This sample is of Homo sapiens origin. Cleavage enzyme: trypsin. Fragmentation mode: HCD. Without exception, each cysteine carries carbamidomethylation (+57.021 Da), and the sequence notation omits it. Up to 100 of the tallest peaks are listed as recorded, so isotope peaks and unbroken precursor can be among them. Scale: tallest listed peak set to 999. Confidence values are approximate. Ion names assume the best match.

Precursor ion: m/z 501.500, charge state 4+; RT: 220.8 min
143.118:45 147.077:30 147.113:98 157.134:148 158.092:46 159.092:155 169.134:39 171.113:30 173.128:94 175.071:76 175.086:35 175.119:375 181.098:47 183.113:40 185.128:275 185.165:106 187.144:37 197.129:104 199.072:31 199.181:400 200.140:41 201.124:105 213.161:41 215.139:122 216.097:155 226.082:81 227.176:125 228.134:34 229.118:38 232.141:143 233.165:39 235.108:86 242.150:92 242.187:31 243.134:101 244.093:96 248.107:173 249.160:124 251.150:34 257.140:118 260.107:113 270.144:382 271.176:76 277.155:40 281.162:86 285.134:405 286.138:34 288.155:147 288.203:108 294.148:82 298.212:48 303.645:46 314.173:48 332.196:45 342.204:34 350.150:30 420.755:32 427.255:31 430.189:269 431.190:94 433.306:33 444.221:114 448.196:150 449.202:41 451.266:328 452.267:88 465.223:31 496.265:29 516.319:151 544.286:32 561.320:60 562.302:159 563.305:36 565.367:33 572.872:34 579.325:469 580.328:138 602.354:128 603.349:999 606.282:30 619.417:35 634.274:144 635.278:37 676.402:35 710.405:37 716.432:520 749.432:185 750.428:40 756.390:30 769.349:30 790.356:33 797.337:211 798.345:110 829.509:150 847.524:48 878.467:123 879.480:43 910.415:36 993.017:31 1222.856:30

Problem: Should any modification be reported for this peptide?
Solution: No reportable modification.

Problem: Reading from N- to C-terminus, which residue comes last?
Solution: Arginine, i.e. R.

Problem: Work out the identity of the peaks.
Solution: y1-NH3 at 158.092, imm(W) at 159.092, y1 at 175.119, a2 at 257.140, y2-NH3 at 271.176, b2 at 285.134, b2 13C at 286.138, y2 at 288.203, b3-H2O at 430.189, b3-H2O 13C at 431.190, b3 at 448.196, b3 13C at 449.202, y3 at 451.266, y3 13C at 452.267, y4-NH3 at 562.302, y4-NH3 13C at 563.305, y4 at 579.325, y4 13C at 580.328, a4 at 606.282, b4 at 634.274, b4 13C at 635.278, y6 at 749.432, a5 at 769.349, b5 at 797.337, b5 13C at 798.345, y7 at 878.467, b6 at 910.415

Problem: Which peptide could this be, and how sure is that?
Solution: HFYWYLTNEGIQYLR - almost certain, 99%

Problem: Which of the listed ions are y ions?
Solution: y1, y2, y3, y4, y6 and y7.

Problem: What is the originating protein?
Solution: Small ribosomal subunit protein eS10 (RPS10, P46783), residues 66 to 80.

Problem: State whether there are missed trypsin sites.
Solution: No, none.